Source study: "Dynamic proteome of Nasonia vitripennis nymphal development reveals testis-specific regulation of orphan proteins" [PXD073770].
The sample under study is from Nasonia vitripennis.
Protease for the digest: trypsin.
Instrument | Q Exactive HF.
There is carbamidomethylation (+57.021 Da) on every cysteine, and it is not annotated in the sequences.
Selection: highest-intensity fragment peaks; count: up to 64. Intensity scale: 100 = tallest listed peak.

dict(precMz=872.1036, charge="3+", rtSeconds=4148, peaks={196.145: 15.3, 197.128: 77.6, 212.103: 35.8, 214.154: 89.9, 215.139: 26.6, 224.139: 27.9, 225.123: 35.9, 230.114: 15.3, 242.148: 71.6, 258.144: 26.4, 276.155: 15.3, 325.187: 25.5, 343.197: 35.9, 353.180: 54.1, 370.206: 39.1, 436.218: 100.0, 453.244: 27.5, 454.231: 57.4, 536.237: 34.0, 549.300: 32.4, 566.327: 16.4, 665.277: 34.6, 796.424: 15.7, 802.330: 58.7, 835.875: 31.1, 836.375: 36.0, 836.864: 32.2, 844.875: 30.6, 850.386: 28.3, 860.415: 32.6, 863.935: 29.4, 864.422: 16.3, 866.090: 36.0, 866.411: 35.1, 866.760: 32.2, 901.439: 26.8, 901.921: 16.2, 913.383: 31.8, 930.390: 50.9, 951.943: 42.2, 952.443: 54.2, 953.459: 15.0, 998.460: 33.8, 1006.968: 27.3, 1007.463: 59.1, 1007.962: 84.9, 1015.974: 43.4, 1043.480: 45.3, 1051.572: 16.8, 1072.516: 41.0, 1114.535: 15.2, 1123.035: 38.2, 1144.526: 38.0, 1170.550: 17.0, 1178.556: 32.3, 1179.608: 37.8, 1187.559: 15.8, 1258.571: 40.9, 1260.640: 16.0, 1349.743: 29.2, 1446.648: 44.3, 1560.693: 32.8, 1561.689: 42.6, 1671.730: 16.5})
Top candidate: QLQTLQTLQNSTNTIQHEMEEK [probable, 90%]
Chemical formula: C108H180N32O41S
Theoretical neutral mass: 2613.2704 Da
Precursor mass error: +7.1 ppm
Share of listed intensity explained: 75%
Bond coverage: 16 of 21
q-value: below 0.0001
Observed mass: 2613.289 Da
Stretches of unproven order: Q1-L2, T7-L8, S11-T12, M19-E20, E21-K22
What each peak is: 197.128 internal TL-18, 212.103 internal QT-18, 214.154 a2, 215.139 internal TL, 224.139 b2-18, 225.123 b2-17, 230.114 internal QT, 242.148 b2, 258.144 y2-18, 276.155 y2, 325.187 internal LQT-18, 343.197 internal LQT, 353.180 b3-17, 370.206 b3, 453.244 b4-18, 454.231 b4-17, 536.237 y4, 566.327 b5-18, 665.277 y5, 796.424 b7-17, 802.330 y6, 835.875 y14-18^2, 836.375 y14-17^2, 844.875 y14^2, 866.090 p-18^3, 866.411 p-17^3, 930.390 y7, 951.943 y16^2, 952.443 y16^2 13C, 1006.968 y17-18^2, 1007.463 y17-17^2, 1007.962 y17-17^2 13C, 1015.974 y17^2, 1043.480 y8, 1072.516 y18^2, 1114.535 y19-17^2, 1123.035 y19^2, 1144.526 y9, 1178.556 y20-17^2, 1258.571 y10, 1446.648 y12, 1560.693 y13, 1561.689 y13 13C, 1671.730 y14-17